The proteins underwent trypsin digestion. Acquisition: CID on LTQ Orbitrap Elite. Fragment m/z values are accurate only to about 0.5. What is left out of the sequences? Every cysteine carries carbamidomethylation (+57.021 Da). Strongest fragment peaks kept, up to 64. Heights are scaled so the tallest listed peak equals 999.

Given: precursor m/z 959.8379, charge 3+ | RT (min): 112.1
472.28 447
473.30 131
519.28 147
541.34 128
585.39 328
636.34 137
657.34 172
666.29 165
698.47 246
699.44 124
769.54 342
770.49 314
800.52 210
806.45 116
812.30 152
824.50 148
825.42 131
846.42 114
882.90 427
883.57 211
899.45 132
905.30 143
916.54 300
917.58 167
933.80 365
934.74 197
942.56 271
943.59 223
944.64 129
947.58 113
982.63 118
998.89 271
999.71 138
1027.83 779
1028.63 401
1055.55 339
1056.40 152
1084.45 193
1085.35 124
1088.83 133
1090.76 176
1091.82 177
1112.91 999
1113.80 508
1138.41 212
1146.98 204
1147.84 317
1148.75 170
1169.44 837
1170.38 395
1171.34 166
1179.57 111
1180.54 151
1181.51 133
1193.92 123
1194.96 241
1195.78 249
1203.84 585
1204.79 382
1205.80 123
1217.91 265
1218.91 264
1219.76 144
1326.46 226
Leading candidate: SGSPLVIGLGMGENFIASDQLALLPVTR with a sodium ion in place of a proton (+21.982 Da); the site is not settled
Confidence: 40%
Precursor neutral mass: 2876.492 Da
Annotated peaks:
1112.91,y21 2+
1169.44,y22 2+
1027.83,y19 2+
1203.84,b24 2+
472.28,y4
933.80,y17 2+
769.54,y7
585.39,y5
998.89,y18 2+ or b20 2+
698.47,y6
1090.76,b22 2+
824.50,b9
905.30,y16 2+
636.34,b7-H2O
473.30,y4 iso1
541.34,b6
699.44,y6 iso1
806.45,b9-H2O